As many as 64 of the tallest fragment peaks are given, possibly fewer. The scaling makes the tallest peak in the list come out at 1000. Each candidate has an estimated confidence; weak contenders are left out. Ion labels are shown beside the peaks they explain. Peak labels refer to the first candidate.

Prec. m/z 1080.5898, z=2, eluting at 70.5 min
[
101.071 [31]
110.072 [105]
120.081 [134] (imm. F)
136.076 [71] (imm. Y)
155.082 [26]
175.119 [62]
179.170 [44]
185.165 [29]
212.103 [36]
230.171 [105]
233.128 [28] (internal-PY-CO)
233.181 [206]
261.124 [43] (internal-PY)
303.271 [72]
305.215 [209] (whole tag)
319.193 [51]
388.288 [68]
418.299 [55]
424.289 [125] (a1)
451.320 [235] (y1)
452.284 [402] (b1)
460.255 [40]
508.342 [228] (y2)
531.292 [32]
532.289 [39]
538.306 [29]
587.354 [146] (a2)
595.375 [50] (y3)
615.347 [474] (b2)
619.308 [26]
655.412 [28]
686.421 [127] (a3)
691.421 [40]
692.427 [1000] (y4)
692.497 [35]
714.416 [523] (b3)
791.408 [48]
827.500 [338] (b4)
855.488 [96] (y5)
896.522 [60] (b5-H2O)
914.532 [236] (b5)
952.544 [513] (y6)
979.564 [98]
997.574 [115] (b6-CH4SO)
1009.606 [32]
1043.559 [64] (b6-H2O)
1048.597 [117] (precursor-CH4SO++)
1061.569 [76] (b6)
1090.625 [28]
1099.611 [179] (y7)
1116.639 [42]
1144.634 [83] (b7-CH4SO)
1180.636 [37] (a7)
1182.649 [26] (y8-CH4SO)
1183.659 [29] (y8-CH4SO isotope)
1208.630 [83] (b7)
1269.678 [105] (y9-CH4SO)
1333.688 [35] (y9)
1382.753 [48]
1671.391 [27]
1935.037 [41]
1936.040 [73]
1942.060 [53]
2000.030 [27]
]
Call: (tmtpro)-FYVLSM(ox)FPYPSGK(tmtpro) (almost certain)
Chemical formula: C92[13C]14H156N16[15N]4O25S | Matched intensity: 78% | Bond coverage: 12 of 12 | Neutral mass: 2159.165 Da

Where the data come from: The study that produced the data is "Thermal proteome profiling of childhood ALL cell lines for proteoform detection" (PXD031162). Material from Homo sapiens was analysed. The sample: material: cells; health: childhood B cell precursor acute lymphoblastic leukemia; extract: soluble protein after heat treatment; fraction: 55. The peptides come from proteins digested with trypsin. The instrument was Q Exactive HF, and the fragmentation method was HCD.